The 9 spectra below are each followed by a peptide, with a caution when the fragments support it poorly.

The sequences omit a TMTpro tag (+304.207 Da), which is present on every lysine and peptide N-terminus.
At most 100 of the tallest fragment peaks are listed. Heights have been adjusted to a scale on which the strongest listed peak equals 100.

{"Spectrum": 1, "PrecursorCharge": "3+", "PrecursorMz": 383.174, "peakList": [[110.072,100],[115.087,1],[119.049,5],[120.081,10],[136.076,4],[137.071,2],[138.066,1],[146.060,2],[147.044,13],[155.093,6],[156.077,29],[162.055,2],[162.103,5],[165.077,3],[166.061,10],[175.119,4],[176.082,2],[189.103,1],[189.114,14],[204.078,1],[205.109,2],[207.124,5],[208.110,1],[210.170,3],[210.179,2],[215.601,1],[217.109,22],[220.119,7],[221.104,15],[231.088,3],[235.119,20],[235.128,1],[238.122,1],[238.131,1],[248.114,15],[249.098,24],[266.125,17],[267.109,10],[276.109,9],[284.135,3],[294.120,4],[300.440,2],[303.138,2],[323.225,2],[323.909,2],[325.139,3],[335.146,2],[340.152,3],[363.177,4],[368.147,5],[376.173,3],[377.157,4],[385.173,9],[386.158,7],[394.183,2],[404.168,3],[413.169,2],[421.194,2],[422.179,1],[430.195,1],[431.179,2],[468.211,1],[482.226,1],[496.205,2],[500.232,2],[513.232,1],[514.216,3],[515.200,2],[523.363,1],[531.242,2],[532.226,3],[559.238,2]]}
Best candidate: unassigned

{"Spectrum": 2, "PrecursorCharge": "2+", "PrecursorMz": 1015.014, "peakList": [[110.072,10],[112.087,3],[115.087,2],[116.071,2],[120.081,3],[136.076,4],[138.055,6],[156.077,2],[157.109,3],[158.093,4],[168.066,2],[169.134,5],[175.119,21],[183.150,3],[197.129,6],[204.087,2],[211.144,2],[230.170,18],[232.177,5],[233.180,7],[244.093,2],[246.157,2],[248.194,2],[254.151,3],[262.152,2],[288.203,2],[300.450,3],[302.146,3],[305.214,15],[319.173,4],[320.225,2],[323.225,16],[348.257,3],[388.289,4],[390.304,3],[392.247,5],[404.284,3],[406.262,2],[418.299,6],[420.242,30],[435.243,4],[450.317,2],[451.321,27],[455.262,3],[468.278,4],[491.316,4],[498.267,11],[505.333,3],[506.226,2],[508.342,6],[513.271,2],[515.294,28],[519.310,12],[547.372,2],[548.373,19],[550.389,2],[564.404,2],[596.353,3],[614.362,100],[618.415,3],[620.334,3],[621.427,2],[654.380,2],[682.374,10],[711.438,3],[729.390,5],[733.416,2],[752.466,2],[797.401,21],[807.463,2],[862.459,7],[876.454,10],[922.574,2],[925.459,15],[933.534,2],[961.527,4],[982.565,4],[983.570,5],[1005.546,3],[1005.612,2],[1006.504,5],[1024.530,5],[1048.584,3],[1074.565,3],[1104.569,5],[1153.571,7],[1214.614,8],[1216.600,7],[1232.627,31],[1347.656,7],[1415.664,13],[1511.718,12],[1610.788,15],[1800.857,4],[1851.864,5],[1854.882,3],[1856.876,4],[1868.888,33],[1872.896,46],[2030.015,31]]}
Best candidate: not identified

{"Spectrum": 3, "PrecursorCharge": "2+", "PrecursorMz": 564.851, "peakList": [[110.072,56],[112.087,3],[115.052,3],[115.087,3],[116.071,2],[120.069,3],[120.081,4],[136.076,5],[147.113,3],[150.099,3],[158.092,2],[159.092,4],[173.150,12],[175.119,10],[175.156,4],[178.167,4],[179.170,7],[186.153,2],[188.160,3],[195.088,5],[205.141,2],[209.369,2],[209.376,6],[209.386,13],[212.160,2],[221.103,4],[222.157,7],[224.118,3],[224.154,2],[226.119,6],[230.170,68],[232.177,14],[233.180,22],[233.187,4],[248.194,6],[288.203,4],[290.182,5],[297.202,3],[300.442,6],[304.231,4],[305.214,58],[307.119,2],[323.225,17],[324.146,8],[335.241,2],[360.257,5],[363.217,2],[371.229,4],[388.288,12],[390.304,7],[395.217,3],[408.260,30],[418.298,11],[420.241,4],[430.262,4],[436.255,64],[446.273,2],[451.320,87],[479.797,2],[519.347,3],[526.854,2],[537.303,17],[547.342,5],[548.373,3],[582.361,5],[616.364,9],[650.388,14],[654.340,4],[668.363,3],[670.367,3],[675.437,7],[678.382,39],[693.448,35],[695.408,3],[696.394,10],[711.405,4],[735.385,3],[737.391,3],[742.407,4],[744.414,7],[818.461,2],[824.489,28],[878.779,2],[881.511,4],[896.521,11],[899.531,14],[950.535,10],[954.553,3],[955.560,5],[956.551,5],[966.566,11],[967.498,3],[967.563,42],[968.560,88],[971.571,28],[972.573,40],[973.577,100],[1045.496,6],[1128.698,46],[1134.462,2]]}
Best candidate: no confident match

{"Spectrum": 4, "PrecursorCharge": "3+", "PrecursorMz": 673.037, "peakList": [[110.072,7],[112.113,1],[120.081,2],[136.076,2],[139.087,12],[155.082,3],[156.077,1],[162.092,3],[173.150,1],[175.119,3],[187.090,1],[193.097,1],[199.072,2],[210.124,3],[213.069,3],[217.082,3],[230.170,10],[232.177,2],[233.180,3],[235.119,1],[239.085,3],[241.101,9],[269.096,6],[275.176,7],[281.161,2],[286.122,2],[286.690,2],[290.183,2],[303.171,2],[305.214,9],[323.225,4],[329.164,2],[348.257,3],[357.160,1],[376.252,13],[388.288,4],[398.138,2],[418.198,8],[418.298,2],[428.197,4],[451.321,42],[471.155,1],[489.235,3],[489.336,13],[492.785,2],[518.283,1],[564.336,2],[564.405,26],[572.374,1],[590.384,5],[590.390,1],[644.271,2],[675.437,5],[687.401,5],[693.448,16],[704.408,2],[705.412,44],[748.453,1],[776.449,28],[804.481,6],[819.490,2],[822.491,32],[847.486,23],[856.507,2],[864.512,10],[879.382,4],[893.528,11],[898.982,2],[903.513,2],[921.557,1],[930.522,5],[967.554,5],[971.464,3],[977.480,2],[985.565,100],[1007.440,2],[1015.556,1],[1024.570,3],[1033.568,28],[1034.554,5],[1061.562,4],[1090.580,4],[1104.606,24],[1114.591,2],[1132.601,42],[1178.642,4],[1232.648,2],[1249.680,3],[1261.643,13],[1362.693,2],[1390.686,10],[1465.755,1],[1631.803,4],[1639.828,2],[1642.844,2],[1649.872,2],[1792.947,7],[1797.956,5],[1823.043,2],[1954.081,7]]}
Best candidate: not identified

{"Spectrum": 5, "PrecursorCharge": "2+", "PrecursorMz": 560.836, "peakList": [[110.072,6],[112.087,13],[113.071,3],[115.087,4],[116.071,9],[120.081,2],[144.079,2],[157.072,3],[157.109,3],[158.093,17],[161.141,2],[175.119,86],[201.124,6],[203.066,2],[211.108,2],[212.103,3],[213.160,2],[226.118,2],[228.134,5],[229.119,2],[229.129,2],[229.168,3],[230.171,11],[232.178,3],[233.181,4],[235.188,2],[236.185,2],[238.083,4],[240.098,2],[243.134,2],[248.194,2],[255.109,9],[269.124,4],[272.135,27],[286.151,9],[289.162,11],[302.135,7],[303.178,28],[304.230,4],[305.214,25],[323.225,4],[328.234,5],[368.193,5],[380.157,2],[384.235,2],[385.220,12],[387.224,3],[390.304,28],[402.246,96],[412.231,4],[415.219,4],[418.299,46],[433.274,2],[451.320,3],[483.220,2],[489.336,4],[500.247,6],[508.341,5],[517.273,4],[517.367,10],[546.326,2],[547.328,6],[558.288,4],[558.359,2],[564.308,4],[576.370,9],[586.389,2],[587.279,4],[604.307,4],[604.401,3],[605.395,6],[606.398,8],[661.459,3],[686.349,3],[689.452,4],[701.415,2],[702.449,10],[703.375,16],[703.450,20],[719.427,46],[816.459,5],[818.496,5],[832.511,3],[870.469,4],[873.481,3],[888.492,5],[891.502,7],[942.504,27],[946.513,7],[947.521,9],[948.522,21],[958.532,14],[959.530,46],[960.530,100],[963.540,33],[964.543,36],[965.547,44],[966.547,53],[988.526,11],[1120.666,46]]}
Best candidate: LVSDINR (very likely, 90%)
Formula: C42[13C]7H86N12[15N]2O15
Bond coverage: 6 of 6
Taxon: Homo sapiens
Stretches of unproven order: none
Interpreted peaks: 402.246 y3, 175.119 y1, 1120.666 parent, 719.427 b4, 418.299 b1, 390.304 a1, 272.135 y2-NH3, 305.214 tag ion, 158.093 y1-NH3, 703.375 y6, 112.087 imm. R-NH3, 385.220 y3-NH3, 289.162 y2, 517.367 b2, 302.135 VSD internal, 500.247 y4-NH3, 415.219 VSDI internal, 517.273 y4, 587.279 y5-NH3, 604.307 y5, 604.401 b3, 157.109 y1-H2O, 686.349 y6-NH3, 832.511 b5, 701.415 b4-H2O, 586.389 b3-H2O, 384.235 y3-H2O

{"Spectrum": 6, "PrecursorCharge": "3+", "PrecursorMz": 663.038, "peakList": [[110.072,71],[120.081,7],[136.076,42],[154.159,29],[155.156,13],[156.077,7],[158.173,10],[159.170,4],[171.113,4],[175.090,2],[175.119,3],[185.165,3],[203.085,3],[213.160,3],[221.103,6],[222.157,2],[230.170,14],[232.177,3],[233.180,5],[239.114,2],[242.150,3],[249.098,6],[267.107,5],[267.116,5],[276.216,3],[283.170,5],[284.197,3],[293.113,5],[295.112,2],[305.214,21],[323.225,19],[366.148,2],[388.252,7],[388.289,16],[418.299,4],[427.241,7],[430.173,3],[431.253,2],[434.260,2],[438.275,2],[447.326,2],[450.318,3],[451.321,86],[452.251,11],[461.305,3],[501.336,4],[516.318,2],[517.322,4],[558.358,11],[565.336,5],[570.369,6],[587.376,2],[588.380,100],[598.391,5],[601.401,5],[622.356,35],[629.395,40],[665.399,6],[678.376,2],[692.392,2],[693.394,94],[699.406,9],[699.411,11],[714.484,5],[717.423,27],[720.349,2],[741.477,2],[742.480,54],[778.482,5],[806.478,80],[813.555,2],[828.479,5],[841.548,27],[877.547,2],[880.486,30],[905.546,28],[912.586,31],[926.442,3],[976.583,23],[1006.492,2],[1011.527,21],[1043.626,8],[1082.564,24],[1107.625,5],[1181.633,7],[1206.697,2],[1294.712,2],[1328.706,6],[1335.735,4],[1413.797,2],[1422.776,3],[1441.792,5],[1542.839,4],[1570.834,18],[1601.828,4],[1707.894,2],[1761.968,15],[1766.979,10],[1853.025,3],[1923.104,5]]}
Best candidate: unidentified

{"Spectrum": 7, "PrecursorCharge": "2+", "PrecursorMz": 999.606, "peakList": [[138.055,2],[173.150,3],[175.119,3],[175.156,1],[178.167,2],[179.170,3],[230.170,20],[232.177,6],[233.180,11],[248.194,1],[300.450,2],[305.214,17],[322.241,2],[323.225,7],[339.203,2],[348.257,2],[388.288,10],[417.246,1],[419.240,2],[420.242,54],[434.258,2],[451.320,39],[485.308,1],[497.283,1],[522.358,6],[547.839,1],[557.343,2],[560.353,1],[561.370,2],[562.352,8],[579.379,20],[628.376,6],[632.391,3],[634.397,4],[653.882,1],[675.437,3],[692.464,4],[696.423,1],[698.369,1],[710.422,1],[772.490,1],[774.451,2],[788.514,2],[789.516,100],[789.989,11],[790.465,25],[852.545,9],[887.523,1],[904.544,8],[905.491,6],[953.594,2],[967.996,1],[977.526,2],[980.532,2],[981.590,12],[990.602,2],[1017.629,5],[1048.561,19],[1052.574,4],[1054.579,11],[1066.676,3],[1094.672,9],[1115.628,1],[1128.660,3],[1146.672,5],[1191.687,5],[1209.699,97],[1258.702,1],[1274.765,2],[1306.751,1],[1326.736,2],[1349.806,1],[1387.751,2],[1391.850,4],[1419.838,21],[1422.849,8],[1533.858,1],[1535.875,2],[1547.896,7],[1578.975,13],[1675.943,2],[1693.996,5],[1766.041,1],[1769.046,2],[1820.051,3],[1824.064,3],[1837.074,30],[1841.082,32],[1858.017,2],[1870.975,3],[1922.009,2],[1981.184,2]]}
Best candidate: DKEGTPPLTK (very likely, 90%)
Formula: C71[13C]21H155N15[15N]6O26
Bond coverage: 4 of 9
Taxon: Homo sapiens
Stretches of unproven order: G4-T9
Interpreted peaks: 420.242 b1, 451.320 y1, 305.214 tag ion, 1578.975 y9, 981.590 b3, 789.989 y9^2+, 852.545 b2, 1547.896 b9, 1146.672 y8, 1017.629 y7, 1128.660 y8-H2O, 953.594 a3, 990.602 parent-H2O^2+, 774.451 b9^2+

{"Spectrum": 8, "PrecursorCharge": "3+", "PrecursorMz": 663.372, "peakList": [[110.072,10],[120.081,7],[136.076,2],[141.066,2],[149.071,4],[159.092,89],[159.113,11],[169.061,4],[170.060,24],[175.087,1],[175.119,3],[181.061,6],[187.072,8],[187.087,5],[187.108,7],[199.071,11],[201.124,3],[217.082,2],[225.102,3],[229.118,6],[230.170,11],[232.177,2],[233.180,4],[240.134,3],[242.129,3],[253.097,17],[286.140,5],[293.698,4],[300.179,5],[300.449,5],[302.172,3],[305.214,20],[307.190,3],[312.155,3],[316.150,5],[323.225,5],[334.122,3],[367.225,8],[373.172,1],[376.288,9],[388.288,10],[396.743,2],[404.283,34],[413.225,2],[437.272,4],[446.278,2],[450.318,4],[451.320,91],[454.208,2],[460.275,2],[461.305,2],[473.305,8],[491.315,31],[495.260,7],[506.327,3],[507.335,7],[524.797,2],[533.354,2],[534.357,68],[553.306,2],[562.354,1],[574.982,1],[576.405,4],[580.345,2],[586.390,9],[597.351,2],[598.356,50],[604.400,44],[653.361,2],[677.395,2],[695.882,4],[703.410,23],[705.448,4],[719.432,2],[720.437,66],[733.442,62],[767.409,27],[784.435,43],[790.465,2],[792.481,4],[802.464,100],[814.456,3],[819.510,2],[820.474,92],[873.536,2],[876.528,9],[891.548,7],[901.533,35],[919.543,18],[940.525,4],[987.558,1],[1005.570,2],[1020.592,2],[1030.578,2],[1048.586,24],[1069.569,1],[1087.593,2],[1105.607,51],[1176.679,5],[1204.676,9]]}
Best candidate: VSLESVEGVWM[Oxidation]K (near certain, 99%)
Formula: C77[13C]14H148N16[15N]4O26S
Bond coverage: 11 of 11
Taxon: Homo sapiens
Stretches of unproven order: none
Interpreted peaks: 802.464 b5-H2O, 820.474 b5, 451.320 y1, 159.092 imm. W, 534.357 y2-CH4SO, 720.437 y3-CH4SO, 733.442 b4, 1105.607 b8, 598.356 y2, 604.400 b3, 784.435 y3, 901.533 b6-H2O, 404.283 b1, 491.315 b2, 767.409 y3-NH3, 1048.586 b7, 305.214 tag ion, 919.543 b6, 199.071 ES-H2O internal, 159.113 SV-CO internal, 376.288 a1, 1204.676 b9, 586.390 b3-H2O, 876.528 y5-CH4SO, 187.072 EG internal, 473.305 b2-H2O, 187.108 SV internal, 891.548 a6, 229.118 VE internal, 286.140 VEG internal, 1176.679 a9, 316.150 ESV internal, 705.448 a4, 169.061 EG-H2O internal, 940.525 y5, 576.405 a3, 792.481 a5, 334.122 WM[Oxidation] internal, 201.124 SL internal, 1005.570 y6-CH4SO, 1087.593 b8-H2O, 580.345 y2-H2O, 1030.578 b7-H2O, 819.510 y4-CH4SO, 217.082 ES internal, 1020.592 a7, 1069.569 y6, 373.172 SVEG internal

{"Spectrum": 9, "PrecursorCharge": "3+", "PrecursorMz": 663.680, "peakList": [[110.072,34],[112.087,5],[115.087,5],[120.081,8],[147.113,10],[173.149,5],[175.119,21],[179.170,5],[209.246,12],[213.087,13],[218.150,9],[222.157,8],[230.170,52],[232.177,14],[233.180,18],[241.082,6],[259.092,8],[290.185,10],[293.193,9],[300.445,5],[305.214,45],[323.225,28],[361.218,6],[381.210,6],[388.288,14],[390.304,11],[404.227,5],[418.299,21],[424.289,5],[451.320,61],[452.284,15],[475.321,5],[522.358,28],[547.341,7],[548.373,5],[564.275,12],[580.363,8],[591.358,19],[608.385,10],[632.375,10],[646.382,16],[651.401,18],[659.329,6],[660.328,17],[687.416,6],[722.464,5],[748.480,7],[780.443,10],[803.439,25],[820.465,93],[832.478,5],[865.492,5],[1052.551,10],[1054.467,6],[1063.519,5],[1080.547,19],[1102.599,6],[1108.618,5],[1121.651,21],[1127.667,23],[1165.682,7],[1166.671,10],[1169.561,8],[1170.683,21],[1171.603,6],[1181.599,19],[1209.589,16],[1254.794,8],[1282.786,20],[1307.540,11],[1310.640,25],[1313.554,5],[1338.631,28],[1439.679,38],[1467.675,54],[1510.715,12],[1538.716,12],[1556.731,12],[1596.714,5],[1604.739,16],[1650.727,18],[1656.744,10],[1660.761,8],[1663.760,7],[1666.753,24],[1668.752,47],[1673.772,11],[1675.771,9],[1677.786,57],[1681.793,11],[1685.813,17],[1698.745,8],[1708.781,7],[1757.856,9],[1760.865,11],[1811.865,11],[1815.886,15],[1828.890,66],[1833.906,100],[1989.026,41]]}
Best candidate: FRPDMEEEEAK (near certain, 99%)
Formula: C74[13C]14H139N17[15N]4O28S
Bond coverage: 8 of 10
Taxon: Homo sapiens
Stretches of unproven order: P3-D4, M5-E6
Interpreted peaks: 820.465 b4, 451.320 y1, 1467.675 b9, 305.214 tag ion, 1989.026 parent, 1439.679 a9, 522.358 y2, 1338.631 b8, 1310.640 a8, 803.439 b4-NH3, 591.358 b2-NH3, 1080.547 b6, 1181.599 a7, 651.401 y3, 1209.589 b7, 452.284 b1, 1510.715 a10, 1538.716 b10, 1052.551 a6, 608.385 b2, 780.443 y4, 1169.561 y7, 120.081 imm. F, 112.087 imm. R-NH3, 424.289 a1, 1063.519 b6-NH3

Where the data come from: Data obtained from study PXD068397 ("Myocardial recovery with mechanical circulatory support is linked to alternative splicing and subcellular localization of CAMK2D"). The specimen is from Homo sapiens. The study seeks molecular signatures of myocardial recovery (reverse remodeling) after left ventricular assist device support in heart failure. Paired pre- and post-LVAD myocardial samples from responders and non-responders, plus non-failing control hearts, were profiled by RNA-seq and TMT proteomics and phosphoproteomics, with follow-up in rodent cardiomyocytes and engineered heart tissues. Digested with trypsin. Source instrument: Q Exactive HF-X. Where isotope peaks gave a fragment's charge, it was converted to its singly charged m/z.